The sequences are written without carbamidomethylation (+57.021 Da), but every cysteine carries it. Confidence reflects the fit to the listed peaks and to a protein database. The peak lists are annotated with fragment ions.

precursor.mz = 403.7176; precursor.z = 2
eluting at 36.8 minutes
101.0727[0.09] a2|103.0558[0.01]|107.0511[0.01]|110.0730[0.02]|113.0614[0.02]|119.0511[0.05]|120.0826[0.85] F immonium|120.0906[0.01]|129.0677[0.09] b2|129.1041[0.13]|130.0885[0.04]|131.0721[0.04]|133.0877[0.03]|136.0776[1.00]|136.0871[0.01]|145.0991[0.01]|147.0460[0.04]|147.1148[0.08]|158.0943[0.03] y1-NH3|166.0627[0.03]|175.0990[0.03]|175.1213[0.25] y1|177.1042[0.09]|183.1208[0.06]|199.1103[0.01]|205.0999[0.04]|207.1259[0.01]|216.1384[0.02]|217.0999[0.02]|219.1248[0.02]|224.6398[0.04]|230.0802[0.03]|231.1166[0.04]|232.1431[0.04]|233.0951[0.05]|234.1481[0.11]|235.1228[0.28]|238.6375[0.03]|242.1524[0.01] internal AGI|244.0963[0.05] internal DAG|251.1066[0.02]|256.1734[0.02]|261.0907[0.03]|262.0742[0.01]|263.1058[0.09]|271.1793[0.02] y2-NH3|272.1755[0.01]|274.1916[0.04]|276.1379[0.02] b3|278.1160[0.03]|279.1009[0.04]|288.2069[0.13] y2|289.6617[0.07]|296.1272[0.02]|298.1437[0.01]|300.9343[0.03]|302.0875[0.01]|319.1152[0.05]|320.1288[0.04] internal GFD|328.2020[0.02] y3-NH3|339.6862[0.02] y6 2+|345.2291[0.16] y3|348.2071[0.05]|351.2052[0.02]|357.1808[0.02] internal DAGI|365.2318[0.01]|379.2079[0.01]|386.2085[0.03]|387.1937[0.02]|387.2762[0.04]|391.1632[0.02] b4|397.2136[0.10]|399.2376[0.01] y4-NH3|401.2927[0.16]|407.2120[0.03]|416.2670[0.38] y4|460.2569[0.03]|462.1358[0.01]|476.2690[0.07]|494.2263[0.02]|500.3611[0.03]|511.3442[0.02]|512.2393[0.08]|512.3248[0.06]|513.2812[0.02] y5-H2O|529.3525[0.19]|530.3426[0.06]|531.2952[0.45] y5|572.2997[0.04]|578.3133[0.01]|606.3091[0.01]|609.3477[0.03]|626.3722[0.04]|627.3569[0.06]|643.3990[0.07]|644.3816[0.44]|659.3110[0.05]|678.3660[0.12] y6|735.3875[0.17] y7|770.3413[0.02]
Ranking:
  AGFDAGIR | 99%
Mods: none | Calculated monoisotopic mass: 805.4083 Da | Share of listed intensity explained: 39% | Bond coverage: 7 of 7 | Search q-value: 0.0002 | Source protein: HAD family phosphatase (RAK27_16300, A0AAW9K307) | Organism: Carnobacterium maltaromaticum | Measured neutral mass: 805.421 Da | Order not fixed by the main ion series: none

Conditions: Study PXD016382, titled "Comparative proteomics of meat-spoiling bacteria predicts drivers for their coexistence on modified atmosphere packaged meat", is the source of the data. Sample conditions: material: bacterial cells; medium: meat simulation medium; time: exponential growth phase. The protein sample was treated with trypsin for digestion. For these measurements the instrument was Q Exactive HF-X and fragmentation was done by HCD.